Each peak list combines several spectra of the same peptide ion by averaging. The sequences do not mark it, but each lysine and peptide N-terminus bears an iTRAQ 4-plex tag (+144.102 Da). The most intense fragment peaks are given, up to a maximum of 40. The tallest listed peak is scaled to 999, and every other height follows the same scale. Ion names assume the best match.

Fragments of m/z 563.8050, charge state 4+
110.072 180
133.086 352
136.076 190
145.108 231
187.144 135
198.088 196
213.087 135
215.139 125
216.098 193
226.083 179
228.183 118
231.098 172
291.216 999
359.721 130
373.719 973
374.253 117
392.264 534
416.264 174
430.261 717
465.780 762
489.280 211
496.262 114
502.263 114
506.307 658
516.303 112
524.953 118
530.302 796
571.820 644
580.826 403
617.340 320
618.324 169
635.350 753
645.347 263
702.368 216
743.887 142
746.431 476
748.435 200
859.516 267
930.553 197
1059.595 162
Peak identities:
| m/z | ion |
|---|---|
| 291.216 | y(1) |
| 392.264 | y(2) |
| 506.307 | y(3) |
| 635.350 | y(4) |
| 748.435 | y(5) |
| 746.431 | b(4) |
| 373.719 | b(4)++ |
| 859.516 | b(5) |
| 430.261 | b(5)++ |
| 930.553 | b(6) |
| 465.780 | b(6)++ |
| 1059.595 | b(7) |
| 530.302 | b(7)++ |
| 580.826 | b(8)++ |
| 645.347 | b(9)++ |
| 702.368 | b(10)++ |
| 374.253 | y(2)-H2O |
| 489.280 | y(3)-NH3 |
| 617.340 | y(4)-H2O |
| 618.324 | y(4)-NH3 |
| 571.820 | b(8)-H2O++ |
| 743.887 | b(11)-H2O++ |
| 187.144 | int(TL-CO) |
| 198.088 | int(NT-H2O) |
| 213.087 | int(ET-H2O) |
| 215.139 | int(TL) |
| 216.098 | int(NT) |
| 231.098 | int(ET) |
| 145.108 | whole tag |
Candidates, best first:
- KEAEIAETENTLENTK (0.99)
Chemical formula: C87[13C]9H162N23[15N]3O35
Explained intensity: 86%
Backbone bonds with an ion: 12 of 15
Order not shown by the fragments: K1-E4

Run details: Sample species: Plasmodium falciparum. Ions fragmented via HCD.